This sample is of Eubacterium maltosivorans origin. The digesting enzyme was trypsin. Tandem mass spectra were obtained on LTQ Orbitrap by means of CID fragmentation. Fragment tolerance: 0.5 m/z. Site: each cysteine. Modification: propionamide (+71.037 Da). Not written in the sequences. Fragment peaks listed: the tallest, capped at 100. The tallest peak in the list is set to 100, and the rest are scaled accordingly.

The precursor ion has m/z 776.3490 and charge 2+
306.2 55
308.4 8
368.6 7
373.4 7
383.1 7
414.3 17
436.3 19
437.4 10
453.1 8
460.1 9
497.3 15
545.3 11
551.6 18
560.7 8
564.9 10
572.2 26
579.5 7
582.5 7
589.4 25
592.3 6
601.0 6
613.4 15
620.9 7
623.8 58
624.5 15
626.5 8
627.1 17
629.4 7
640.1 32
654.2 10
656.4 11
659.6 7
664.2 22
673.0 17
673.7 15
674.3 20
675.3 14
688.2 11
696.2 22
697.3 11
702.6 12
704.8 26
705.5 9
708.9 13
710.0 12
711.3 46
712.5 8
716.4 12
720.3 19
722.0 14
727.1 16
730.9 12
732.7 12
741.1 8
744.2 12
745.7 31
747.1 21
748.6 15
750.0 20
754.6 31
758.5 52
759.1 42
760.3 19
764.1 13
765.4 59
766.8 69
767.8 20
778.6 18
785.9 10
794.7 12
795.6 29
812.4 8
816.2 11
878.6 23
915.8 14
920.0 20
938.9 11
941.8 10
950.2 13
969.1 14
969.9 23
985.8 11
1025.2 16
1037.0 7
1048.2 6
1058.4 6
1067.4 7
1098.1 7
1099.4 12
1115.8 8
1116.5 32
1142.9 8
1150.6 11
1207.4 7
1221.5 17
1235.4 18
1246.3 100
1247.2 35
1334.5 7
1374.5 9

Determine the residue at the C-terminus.
Aspartate (D)

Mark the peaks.
- b2, 306.2
- y2, 308.4
- y6^2, 383.1
- y3, 436.3
- y11^2, 623.8
- b6-H2O, 656.4
- y5, 664.2
- b6, 674.3
- y6, 765.4
- y7, 878.6
- b10, 1116.5

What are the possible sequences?
MCPEAAITVEKCD
Reliability: almost certain
Competing matches: nothing close